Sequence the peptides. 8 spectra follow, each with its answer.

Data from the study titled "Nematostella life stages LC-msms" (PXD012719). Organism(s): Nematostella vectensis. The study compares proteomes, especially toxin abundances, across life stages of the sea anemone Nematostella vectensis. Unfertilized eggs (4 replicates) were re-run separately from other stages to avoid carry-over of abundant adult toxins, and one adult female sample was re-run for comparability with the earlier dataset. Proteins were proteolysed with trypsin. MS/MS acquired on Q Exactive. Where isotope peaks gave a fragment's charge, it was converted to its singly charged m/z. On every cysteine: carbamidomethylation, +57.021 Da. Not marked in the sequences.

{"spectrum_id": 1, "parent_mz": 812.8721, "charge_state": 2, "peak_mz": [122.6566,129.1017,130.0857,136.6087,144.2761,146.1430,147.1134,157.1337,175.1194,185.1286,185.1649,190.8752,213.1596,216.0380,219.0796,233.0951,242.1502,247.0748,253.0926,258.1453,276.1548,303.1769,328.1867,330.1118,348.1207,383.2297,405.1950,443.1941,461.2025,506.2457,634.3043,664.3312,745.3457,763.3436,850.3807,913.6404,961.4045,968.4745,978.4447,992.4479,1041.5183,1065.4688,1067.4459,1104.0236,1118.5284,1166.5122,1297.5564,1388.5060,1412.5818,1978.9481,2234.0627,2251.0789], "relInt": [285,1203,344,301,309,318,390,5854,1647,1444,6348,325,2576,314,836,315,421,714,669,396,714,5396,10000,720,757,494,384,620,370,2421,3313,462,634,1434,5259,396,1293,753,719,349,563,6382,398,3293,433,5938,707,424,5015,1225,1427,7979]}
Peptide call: VLDMTSQSEGATEEK (confidence 99%)
Peak identities: 147.1134 is y1, 276.1548 is y2, 405.1950 is y3, 506.2457 is y4, 634.3043 is y6, 763.3436 is y7, 850.3807 is y8, 978.4447 is y9, 1065.4688 is y10, 1166.5122 is y11, 1297.5564 is y12, 1412.5818 is y13, 213.1596 is b2, 328.1867 is b3, 129.1017 is y1-H2O, 130.0857 is y1-NH3, 258.1453 is y2-H2O, 961.4045 is y9-NH3, 185.1649 is a2, 219.0796 is internal DM-CO, 233.0951 is internal MT, 247.0748 is internal DM, 330.1118 is internal DMT-H2O, 348.1207 is internal DMT, 461.2025 is internal LDMT

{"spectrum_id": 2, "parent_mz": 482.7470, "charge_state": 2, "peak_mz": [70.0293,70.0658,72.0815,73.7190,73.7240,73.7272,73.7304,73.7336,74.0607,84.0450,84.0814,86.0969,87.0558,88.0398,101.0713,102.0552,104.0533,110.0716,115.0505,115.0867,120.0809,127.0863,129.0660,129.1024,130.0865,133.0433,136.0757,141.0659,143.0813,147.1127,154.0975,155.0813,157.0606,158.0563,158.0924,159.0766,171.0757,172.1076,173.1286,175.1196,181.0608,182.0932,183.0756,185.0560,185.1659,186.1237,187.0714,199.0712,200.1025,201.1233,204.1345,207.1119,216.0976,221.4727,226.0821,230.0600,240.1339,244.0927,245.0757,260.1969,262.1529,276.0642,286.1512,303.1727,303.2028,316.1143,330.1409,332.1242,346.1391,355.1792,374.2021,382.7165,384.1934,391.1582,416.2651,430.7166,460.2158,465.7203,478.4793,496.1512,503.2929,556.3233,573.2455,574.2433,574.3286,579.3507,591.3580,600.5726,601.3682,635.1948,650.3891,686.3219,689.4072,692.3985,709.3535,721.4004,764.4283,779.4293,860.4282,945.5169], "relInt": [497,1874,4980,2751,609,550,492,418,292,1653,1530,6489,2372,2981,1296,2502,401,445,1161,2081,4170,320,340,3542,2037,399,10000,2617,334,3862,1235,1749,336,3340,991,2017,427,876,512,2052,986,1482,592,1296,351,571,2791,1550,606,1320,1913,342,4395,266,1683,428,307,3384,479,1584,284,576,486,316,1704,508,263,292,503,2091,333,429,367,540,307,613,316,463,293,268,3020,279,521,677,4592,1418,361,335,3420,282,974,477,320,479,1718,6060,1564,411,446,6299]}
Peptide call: NEFASLQR (confidence 99%)
Peak identities: 175.1196 is y1, 303.1727 is y2, 416.2651 is y3, 503.2929 is y4, 574.3286 is y5, 721.4004 is y6, 244.0927 is b2, 391.1582 is b3, 158.0924 is y1-NH3, 286.1512 is y2-NH3, 556.3233 is y5-H2O, 226.0821 is b2-H2O, 87.0558 is a1, 216.0976 is a2, 84.0450 is E-H2O immonium, 86.0969 is L/I immonium, 101.0713 is Q immonium, 102.0552 is E immonium, 120.0809 is F immonium

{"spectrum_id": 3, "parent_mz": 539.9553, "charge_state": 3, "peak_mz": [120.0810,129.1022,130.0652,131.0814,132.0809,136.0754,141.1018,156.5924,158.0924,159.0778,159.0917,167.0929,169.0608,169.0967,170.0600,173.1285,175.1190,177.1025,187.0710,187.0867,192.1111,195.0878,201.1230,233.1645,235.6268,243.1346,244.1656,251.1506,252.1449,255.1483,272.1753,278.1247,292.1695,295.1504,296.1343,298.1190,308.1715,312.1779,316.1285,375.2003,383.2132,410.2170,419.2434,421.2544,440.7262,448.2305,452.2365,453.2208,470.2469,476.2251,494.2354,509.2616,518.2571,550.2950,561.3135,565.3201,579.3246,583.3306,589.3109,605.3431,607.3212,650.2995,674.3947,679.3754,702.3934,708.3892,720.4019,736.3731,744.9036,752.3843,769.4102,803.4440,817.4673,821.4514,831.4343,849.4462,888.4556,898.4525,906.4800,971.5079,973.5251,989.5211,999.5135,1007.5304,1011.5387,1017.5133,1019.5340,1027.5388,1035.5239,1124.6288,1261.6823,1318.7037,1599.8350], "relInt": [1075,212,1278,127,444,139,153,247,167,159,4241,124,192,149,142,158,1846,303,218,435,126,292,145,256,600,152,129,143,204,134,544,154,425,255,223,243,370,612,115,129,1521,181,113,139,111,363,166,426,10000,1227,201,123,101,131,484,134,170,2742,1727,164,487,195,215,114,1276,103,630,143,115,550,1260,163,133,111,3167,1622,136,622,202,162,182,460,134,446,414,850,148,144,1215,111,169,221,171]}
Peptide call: EGLGHLLEWISAHR (confidence 99%)
Peak identities: 175.1190 is y1, 312.1779 is y2, 156.5924 is y2++, 383.2132 is y3, 192.1111 is y3++, 470.2469 is y4, 235.6268 is y4++, 583.3306 is y5, 292.1695 is y5++, 769.4102 is y6, 898.4525 is y7, 1011.5387 is y8, 1124.6288 is y9, 1261.6823 is y10, 1318.7037 is y11, 744.9036 is y13++, 187.0710 is b2, 494.2354 is b5, 607.3212 is b6, 720.4019 is b7, 849.4462 is b8, 1035.5239 is b9, 158.0924 is y1-NH3, 295.1504 is y2-NH3, 452.2365 is y4-H2O, 453.2208 is y4-NH3, 565.3201 is y5-H2O, 752.3843 is y6-NH3, 440.7262 is y7-H2O++, 169.0608 is b2-H2O, 476.2251 is b5-H2O, 589.3109 is b6-H2O, 702.3934 is b7-H2O, 831.4343 is b8-H2O, 1017.5133 is b9-H2O, 509.2616 is b9-H2O++, 159.0778 is a2, 579.3246 is a6, 821.4514 is a8, 1007.5304 is a9, 167.0929 is internal GH-CO, 173.1285 is internal IS-CO, 195.0878 is internal GH, 201.1230 is internal IS, 243.1346 is internal LE, 251.1506 is internal HL, 278.1247 is internal SAH-H2O, 296.1343 is internal SAH, 298.1190 is internal EW-H2O, 308.1715 is internal LGH, 316.1285 is internal EW, 421.2544 is internal LGHL, 159.0917 is W immonium

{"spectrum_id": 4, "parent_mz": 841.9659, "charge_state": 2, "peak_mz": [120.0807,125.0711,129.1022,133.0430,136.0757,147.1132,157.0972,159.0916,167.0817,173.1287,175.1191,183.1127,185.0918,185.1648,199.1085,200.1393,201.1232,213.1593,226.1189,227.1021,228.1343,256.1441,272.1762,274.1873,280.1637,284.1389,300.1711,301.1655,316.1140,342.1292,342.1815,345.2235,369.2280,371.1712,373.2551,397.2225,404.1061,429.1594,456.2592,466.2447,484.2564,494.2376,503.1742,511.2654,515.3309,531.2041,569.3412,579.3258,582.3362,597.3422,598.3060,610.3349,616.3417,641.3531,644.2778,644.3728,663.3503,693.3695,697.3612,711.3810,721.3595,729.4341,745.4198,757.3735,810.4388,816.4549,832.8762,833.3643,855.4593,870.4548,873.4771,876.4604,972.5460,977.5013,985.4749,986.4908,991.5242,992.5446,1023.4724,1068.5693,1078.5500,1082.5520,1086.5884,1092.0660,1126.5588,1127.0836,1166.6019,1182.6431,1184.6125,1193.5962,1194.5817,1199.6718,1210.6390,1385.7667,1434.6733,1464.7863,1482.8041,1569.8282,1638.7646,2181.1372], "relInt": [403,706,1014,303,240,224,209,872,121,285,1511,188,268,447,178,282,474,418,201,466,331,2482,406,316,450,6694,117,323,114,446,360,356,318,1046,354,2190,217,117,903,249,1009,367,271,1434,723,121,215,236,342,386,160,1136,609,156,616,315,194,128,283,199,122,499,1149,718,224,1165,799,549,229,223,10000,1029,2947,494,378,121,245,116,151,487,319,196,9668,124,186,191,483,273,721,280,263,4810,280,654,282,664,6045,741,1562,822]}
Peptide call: ISPWINVGSLNEVVR (confidence 99%)
Peak identities: 175.1191 is y1, 274.1873 is y2, 373.2551 is y3, 616.3417 is y5, 816.4549 is y7, 873.4771 is y8, 972.5460 is y9, 1086.5884 is y10, 1199.6718 is y11, 1482.8041 is y13, 1569.8282 is y14, 201.1232 is b2, 484.2564 is b4, 597.3422 is b5, 711.3810 is b6, 855.4593 is y8-H2O, 1068.5693 is y10-H2O, 1182.6431 is y11-NH3, 1464.7863 is y13-H2O, 183.1127 is b2-H2O, 280.1637 is b3-H2O, 466.2447 is b4-H2O, 579.3258 is b5-H2O, 173.1287 is a2, 456.2592 is a4, 569.3412 is a5, 129.1022 is internal VG-CO, 157.0972 is internal VG, 167.0817 is internal SP-H2O, 185.0918 is internal SP, 200.1393 is internal IN-CO, 228.1343 is internal IN, 256.1441 is internal PW-CO, 272.1762 is internal WI-CO, 284.1389 is internal PW, 300.1711 is internal WI, 371.1712 is internal SPW, 397.2225 is internal PWI, 511.2654 is internal PWIN, 610.3349 is internal PWINV, 159.0916 is W immonium

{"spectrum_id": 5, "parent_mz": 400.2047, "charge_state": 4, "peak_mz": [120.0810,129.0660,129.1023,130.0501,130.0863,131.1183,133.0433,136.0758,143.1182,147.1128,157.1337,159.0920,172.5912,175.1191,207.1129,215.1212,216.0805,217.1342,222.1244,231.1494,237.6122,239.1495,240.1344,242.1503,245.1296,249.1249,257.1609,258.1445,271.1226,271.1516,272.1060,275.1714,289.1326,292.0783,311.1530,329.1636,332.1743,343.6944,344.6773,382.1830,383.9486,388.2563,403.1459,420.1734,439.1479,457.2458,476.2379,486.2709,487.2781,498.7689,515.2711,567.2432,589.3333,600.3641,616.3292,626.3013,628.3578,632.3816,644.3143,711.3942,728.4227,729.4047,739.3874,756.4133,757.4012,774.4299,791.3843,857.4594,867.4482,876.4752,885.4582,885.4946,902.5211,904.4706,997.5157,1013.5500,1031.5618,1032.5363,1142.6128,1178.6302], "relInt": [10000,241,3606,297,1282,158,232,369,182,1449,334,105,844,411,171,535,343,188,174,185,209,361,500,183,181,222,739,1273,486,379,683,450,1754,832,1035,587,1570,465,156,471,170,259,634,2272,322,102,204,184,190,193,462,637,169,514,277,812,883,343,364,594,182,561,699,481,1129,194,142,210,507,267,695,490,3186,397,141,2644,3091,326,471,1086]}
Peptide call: KCMFENRPFLQK (confidence 99%)
Peak identities: 147.1128 is y1, 275.1714 is y2, 388.2563 is y3, 632.3816 is y5, 902.5211 is y7, 1031.5618 is y8, 1178.6302 is y9, 289.1326 is b2, 420.1734 is b3, 567.2432 is b4, 129.1023 is y1-H2O, 130.0863 is y1-NH3, 257.1609 is y2-H2O, 258.1445 is y2-NH3, 885.4946 is y7-NH3, 1013.5500 is y8-H2O, 271.1226 is b2-H2O, 272.1060 is b2-NH3, 403.1459 is b3-NH3, 217.1342 is internal PF-CO, 242.1503 is internal LQ, 245.1296 is internal PF, 271.1516 is internal NR, 292.0783 is internal CM, 439.1479 is internal CMF, 486.2709 is internal PFLQ, 515.2711 is internal NRPF, 120.0810 is F immonium, 133.0433 is C(cam) immonium

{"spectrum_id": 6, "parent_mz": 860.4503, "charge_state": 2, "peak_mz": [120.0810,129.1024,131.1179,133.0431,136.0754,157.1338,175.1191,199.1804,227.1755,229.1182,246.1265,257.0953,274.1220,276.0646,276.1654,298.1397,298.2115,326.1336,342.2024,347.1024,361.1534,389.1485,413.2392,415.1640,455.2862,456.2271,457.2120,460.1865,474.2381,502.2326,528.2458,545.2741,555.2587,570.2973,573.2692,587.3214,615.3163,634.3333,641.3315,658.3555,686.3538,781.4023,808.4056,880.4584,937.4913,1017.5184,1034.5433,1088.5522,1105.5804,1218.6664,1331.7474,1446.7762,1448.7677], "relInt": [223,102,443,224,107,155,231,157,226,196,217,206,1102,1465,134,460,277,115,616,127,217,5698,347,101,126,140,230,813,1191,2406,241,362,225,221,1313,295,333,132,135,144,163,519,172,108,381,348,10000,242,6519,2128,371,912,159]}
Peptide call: ICDLIAPGVFNMLTR (confidence 99%)
Peak identities: 175.1191 is y1, 276.1654 is y2, 634.3333 is y5, 781.4023 is y6, 937.4913 is y8, 1034.5433 is y9, 1105.5804 is y10, 1218.6664 is y11, 1331.7474 is y12, 1446.7762 is y13, 274.1220 is b2, 389.1485 is b3, 502.2326 is b4, 615.3163 is b5, 686.3538 is b6, 1017.5184 is y9-NH3, 1088.5522 is y10-NH3, 246.1265 is a2, 361.1534 is a3, 474.2381 is a4, 587.3214 is a5, 658.3555 is a6, 199.1804 is internal LI-CO, 227.1755 is internal LI, 229.1182 is internal DL, 276.0646 is internal CD, 298.2115 is internal LIA, 342.2024 is internal DLI, 413.2392 is internal DLIA, 120.0810 is F immonium, 133.0431 is C(cam) immonium

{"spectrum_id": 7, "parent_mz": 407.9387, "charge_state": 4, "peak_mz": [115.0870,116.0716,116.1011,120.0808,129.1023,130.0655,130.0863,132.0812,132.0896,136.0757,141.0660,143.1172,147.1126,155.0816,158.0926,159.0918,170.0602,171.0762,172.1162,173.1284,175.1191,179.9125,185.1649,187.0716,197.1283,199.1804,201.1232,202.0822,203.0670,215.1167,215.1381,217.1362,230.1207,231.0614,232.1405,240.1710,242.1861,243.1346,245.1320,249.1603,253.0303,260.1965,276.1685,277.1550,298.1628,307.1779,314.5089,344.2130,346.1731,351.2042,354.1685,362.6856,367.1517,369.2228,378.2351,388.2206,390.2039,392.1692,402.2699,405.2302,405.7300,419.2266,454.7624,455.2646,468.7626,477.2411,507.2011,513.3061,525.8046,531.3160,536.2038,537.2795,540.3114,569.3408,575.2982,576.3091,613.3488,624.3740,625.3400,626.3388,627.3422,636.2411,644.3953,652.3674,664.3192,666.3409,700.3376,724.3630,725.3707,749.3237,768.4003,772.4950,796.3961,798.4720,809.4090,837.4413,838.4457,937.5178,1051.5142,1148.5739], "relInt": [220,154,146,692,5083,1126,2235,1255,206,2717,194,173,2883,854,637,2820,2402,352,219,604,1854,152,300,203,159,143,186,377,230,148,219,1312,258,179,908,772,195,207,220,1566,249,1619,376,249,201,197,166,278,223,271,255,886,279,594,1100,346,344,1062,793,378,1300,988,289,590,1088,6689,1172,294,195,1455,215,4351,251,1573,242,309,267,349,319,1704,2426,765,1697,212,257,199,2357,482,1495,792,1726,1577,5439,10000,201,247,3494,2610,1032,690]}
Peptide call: ADDEAKHLLEDCGR (confidence 90%)
Peak identities: 175.1191 is y1, 232.1405 is y2, 392.1692 is y3, 507.2011 is y4, 636.2411 is y5, 749.3237 is y6, 664.3192 is y11++, 187.0716 is b2, 158.0926 is y1-NH3, 215.1167 is y2-NH3

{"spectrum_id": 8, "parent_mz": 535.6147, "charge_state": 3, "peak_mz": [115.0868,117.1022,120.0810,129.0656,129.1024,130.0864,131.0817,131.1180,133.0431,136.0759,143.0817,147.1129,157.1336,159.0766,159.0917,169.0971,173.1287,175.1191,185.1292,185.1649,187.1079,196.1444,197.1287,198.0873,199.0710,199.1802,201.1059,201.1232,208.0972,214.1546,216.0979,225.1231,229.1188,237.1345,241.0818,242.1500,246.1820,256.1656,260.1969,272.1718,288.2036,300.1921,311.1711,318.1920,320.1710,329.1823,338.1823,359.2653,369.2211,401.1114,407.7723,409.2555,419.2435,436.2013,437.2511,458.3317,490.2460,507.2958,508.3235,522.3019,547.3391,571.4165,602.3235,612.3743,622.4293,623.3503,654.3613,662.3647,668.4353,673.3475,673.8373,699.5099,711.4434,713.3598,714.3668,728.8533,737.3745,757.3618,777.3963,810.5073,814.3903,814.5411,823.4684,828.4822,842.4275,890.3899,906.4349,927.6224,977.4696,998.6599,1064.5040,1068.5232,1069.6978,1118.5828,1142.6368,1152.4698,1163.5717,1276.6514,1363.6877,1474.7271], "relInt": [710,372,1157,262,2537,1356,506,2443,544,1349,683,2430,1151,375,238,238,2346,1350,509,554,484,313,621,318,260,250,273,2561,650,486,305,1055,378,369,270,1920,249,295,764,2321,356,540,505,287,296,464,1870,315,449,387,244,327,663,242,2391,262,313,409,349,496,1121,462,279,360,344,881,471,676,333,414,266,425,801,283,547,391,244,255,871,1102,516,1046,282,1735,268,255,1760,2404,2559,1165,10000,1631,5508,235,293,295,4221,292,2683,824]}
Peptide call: LQSLVSAEDDKMLR (confidence 99%)
Peak identities: 175.1191 is y1, 288.2036 is y2, 419.2435 is y3, 547.3391 is y4, 662.3647 is y5, 777.3963 is y6, 906.4349 is y7, 977.4696 is y8, 1064.5040 is y9, 1163.5717 is y10, 1276.6514 is y11, 1363.6877 is y12, 242.1500 is b2, 329.1823 is b3, 673.3475 is y12-H2O++, 673.8373 is y12-NH3++, 1474.7271 is y13-NH3, 737.3745 is y13-H2O++, 225.1231 is b2-NH3, 311.1711 is b3-H2O, 214.1546 is a2, 300.1921 is internal SLV